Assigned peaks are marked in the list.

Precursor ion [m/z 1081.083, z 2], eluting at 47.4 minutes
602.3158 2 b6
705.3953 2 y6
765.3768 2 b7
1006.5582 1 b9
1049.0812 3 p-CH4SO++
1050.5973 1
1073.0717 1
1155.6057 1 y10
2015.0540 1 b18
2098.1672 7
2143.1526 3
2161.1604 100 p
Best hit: VSDKTAYKIYSSIGQLIM[Oxidation]K
Chance of being right: 0.90
Modifications: oxidation on M18
Explained intensity: 90%
Cleavages seen: 5 of 18
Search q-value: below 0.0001

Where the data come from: The biological material was derived from Chryseobacterium nematophagum. Digested with trypsin. These spectra were measured on timsTOF HT.